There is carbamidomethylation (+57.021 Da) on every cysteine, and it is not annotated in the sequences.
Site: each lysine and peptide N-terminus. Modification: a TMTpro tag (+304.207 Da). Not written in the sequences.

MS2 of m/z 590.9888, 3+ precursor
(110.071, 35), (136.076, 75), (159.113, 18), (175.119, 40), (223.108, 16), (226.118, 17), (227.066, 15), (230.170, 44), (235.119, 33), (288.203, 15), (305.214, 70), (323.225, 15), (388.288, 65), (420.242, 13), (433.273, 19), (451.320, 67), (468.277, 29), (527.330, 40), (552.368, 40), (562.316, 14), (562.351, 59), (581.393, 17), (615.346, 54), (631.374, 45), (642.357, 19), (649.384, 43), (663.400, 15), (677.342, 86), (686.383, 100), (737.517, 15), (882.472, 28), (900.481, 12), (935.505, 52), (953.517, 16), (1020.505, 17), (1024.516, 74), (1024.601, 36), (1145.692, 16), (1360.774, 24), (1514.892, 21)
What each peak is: [(451.320, "y_1 +K"), (552.368, "y_2 +T"), (433.273, "b_1 +Q"), (562.316, "b_2 +E"), (677.342, "b_3 +D"), (663.400, "y_3-17"), (136.076, "immonium Y"), (305.214, "cleaved tag")]
Proposed sequence: QEDPYGPQTK 0.99
Elemental formula: C66[13C]14H125N15[15N]4O25 | Error: +0.0 ppm | Protein: NF-kappa-B-repressing factor (Nkrf, Q8BY02) | Protein positions: 72-81 | Order not fixed by the main ion series: P4-Q8

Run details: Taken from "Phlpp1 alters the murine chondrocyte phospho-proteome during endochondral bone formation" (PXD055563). The sample originates from Mus musculus. Sample conditions: material: chondrocytes; extract: total protein (unenriched); fraction: 07. The peptides come from proteins digested with trypsin. These spectra were measured on Orbitrap Fusion Lumos.